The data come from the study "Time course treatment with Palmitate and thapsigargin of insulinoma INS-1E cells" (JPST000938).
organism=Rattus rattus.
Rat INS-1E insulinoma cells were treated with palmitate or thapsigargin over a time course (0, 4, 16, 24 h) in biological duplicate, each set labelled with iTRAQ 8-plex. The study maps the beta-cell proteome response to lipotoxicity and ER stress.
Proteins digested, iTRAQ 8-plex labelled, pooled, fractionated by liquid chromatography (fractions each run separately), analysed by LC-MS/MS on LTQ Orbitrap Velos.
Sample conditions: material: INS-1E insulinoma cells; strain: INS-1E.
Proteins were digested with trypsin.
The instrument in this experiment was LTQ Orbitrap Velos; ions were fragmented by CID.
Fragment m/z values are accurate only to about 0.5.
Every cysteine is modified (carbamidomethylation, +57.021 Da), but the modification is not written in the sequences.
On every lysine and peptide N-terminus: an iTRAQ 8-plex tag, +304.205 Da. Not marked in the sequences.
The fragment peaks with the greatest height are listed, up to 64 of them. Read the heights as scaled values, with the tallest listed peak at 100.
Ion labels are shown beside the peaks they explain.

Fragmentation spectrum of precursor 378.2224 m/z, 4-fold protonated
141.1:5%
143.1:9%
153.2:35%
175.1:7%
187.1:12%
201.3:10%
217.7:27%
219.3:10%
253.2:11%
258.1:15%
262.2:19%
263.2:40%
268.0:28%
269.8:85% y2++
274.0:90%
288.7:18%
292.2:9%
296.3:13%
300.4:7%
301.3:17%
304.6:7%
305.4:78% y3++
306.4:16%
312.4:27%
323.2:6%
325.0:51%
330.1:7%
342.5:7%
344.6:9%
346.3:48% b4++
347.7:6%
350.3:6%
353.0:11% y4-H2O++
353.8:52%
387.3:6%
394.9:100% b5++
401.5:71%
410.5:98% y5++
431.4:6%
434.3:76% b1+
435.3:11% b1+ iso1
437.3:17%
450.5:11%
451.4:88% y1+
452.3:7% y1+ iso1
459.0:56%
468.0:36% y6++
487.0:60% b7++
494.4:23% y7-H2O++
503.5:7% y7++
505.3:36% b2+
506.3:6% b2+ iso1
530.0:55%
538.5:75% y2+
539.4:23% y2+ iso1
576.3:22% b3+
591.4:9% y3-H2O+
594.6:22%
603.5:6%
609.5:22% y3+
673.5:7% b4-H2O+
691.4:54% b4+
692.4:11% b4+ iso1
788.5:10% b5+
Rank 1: EAADPLASK
Confidence in the match: 99%
Alternative assignments: none found
Elemental formula: C52[13C]14H112N16[15N]2O21
Matched intensity: 55%
Cleavages seen: 8 of 8
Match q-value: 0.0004
Measured neutral mass: 1508.860 Da
Order not fixed by the main ion series: none